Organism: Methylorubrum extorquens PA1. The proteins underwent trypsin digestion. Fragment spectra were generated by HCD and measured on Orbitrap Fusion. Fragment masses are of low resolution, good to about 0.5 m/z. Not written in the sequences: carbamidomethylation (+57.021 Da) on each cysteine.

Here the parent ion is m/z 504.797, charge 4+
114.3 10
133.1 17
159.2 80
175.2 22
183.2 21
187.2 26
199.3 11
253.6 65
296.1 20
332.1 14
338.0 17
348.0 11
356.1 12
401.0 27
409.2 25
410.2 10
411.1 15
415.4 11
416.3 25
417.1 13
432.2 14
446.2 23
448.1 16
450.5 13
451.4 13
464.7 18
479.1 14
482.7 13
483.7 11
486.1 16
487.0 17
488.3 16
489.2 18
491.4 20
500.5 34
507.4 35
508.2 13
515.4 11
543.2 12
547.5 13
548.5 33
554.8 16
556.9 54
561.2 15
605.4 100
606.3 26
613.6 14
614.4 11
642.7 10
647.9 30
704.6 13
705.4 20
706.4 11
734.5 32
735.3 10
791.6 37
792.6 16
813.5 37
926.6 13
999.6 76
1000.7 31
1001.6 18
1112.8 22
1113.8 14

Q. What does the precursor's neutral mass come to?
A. That works out to 2015.159 Da: (m/z − 1.00728) × 4.

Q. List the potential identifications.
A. SVSLHPLPPAILSVVPAYR (confident, 99%)

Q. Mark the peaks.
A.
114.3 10 n/a
133.1 17 n/a
159.2 80 a2
175.2 22 y1
183.2 21 n/a
187.2 26 b2
199.3 11 n/a
253.6 65 y4^2
296.1 20 n/a
332.1 14 n/a
338.0 17 n/a
348.0 11 n/a
356.1 12 n/a
401.0 27 n/a
409.2 25 y3
410.2 10 n/a
411.1 15 n/a
415.4 11 n/a
416.3 25 b8^2
417.1 13 n/a
432.2 14 n/a
446.2 23 n/a
448.1 16 n/a
450.5 13 n/a
451.4 13 n/a
464.7 18 b9^2
479.1 14 n/a
482.7 13 n/a
483.7 11 n/a
486.1 16 n/a
487.0 17 n/a
488.3 16 y4-H2O
489.2 18 n/a
491.4 20 b10-H2O^2
500.5 34 n/a
507.4 35 n/a
508.2 13 n/a
515.4 11 n/a
543.2 12 n/a
547.5 13 n/a
548.5 33 n/a
554.8 16 n/a
556.9 54 b11^2
561.2 15 n/a
605.4 100 y5
606.3 26 y5 13C
613.6 14 b12^2
614.4 11 n/a
642.7 10 n/a
647.9 30 b13-H2O^2
704.6 13 n/a
705.4 20 n/a
706.4 11 n/a
734.5 32 b7
735.3 10 n/a
791.6 37 y7
792.6 16 y7 13C
813.5 37 b8-H2O
926.6 13 n/a
999.6 76 b10
1000.7 31 b10 13C
1001.6 18 n/a
1112.8 22 b11
1113.8 14 b11 13C

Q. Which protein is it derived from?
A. DUF1236 domain-containing protein (KEC54_26790, A0AAX3WHE4), residues 224 to 242.

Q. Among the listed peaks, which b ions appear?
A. b2, b7, b8, b9, b10, b11 and b12.